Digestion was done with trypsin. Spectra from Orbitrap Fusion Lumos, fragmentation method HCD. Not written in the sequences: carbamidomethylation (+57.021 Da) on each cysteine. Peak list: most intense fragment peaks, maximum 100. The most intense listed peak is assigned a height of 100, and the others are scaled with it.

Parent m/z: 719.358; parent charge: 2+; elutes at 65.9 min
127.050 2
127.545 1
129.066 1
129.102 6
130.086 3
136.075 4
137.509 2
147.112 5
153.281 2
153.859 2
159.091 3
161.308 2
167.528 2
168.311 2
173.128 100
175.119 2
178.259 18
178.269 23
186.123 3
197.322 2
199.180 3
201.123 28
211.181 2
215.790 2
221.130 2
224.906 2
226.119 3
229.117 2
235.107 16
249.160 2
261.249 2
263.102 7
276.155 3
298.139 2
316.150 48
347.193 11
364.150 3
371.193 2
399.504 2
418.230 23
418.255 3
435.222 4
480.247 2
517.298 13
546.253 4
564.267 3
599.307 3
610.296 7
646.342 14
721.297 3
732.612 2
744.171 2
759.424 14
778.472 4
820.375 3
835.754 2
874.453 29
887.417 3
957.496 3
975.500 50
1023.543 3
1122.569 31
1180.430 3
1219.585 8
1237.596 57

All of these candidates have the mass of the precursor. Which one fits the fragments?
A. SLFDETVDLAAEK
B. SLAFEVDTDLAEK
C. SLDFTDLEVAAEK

The answer is C, SLDFTDLEVAAEK.

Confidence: confident, 99%
Fragment assignments: 129.102 (y1-18) | 130.086 (y1-17) | 147.112 (y1) | 173.128 (a2) | 201.123 (b2) | 229.117 (internal-LD) | 235.107 (internal-DF-28) | 263.102 (internal-DF) | 276.155 (y2) | 298.139 (b3-18) | 316.150 (b3) | 347.193 (y3) | 364.150 (internal-DFT) | 371.193 (internal-EVAA) | 418.230 (y4) | 517.298 (y5) | 546.253 (b5-18) | 564.267 (b5) | 610.296 (y11-18(2+)) | 646.342 (y6) | 759.424 (y7) | 874.453 (y8) | 957.496 (y9-18) | 975.500 (y9) | 1122.569 (y10) | 1219.585 (y11-18) | 1237.596 (y11)